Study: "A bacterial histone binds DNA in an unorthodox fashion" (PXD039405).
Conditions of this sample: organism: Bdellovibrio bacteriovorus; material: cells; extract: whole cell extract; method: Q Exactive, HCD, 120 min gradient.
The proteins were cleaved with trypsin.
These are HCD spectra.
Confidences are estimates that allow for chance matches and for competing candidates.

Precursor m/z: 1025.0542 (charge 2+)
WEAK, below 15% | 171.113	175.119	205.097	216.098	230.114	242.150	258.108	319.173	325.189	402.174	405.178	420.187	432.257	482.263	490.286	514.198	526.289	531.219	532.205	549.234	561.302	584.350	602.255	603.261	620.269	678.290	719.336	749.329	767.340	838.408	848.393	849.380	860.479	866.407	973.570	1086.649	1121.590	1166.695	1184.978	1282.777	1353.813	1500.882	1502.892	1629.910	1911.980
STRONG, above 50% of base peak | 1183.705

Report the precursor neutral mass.
2048.094 Da, calculated as (m/z − 1.00728) × 2.

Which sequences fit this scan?
- FGSQEFAVPILSVIEISGR - very strong

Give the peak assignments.
175.12 is y1 | 319.17 is y3 | 432.26 is y4 | 561.30 is y5 | 860.48 is y8 | 973.57 is y9 | 1086.65 is y10 | 1183.71 is y11 | 1282.78 is y12 | 1353.81 is y13 | 1500.88 is y14 | 1629.91 is y15 | 205.10 is b2 | 420.19 is b4 | 549.23 is b5 | 767.34 is b7 | 866.41 is b8 | 1166.70 is y11-NH3 | 402.17 is b4-H2O | 531.22 is b5-H2O | 532.21 is b5-NH3 | 678.29 is b6-H2O | 749.33 is b7-H2O | 848.39 is b8-H2O | 849.38 is b8-NH3 | 838.41 is a8 | 171.11 is internal AV | 216.10 is internal SQ | 230.11 is internal QE-CO | 258.11 is internal QE | 405.18 is internal QEF